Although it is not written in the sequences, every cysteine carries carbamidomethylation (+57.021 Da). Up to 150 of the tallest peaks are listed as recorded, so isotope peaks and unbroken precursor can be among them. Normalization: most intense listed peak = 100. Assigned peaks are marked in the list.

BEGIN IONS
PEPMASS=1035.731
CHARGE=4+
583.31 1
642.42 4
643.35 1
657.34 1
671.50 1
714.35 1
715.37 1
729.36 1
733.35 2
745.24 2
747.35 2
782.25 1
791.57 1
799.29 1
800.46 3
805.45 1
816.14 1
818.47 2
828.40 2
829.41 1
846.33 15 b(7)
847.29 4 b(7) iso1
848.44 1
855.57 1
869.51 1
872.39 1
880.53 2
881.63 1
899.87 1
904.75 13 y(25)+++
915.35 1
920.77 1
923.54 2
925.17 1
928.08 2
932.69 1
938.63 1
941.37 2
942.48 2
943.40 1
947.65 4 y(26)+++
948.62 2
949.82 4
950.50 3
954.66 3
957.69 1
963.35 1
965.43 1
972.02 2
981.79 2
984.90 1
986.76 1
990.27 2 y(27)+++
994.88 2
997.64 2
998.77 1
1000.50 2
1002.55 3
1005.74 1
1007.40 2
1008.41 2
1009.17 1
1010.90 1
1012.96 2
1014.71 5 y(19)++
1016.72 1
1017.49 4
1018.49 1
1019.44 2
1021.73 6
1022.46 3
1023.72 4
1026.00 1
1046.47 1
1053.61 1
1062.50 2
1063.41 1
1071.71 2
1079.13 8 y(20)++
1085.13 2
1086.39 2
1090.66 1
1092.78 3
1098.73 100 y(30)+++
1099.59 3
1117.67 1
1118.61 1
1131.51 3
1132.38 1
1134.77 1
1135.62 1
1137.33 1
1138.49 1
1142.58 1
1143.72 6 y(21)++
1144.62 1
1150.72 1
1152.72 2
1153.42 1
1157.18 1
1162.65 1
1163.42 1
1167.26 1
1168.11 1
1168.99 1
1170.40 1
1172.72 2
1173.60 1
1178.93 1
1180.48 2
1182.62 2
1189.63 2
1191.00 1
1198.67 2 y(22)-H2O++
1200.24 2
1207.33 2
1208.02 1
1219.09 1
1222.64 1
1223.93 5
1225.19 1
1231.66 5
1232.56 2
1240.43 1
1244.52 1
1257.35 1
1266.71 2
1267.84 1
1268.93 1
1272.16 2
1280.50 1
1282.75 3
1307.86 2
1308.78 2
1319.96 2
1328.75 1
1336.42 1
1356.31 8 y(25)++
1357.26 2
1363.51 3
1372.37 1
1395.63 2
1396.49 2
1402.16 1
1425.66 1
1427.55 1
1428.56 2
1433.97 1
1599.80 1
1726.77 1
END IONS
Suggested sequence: EMIDEEVPVEQEPEAQEEEPQNAGEPKPFSWAALASK picked at isotope +1
Confidence in the match: highly likely
PTMs: none; Theoretical neutral mass: 4137.9001 Da; Explained intensity: 42%; Backbone bonds with an ion: 7 of 36; Precursor neutral mass: 4138.895 Da (M+1 peak); Stretches of unproven order: E1-V7, P8-E10, P13-Q16, E19-K37

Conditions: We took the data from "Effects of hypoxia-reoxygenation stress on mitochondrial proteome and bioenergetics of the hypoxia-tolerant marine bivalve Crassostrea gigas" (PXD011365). Material from Magallana gigas was analysed. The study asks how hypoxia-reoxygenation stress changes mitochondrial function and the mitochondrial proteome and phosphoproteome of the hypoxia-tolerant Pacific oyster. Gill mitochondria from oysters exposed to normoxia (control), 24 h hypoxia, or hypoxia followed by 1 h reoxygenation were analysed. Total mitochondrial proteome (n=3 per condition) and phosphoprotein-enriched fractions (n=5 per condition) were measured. Experimental condition: material: gill mitochondria; extract: phosphoprotein-enriched mitochondrial proteins. Proteins were subjected to digestion with trypsin. Fragments were measured at unit resolution, so match them within 0.5 m/z.